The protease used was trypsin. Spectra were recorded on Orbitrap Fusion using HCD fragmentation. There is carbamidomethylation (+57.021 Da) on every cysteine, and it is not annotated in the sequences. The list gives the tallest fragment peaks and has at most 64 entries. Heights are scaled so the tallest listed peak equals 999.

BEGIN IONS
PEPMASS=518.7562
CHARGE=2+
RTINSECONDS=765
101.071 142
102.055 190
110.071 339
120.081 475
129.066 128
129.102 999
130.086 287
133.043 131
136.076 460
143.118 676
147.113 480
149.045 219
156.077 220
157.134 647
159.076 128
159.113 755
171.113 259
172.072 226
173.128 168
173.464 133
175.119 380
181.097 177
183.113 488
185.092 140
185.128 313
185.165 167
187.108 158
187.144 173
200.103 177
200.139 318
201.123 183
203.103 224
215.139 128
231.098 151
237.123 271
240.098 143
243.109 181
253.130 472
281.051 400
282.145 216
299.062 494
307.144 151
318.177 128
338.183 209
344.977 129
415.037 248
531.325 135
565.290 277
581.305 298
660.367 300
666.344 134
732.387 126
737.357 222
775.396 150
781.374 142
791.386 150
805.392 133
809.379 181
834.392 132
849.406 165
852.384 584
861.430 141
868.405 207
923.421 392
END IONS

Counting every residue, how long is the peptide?
Its length is 10 residues.

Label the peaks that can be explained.
147.113 is y1+ +K, 318.177 is y3+ +NG, 737.357 is y7+, 852.384 is y8+ +D, 923.421 is y9+ +A, 185.128 is b2+ +IA, 129.102 is y1-H2O+, 130.086 is y1-NH3+, 187.108 is y2-NH3+, 282.145 is b3-H2O+, 157.134 is a2+, 120.081 is immonium F

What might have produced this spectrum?
IADSANFNGK [high, 99%]

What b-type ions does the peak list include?
b2.

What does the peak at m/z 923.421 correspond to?
That's y9+ at m/z 923.421, in other words the last 9 residues (ADSANFNGK), charge 1+.

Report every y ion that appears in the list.
y1, y3, y7, y8 and y9.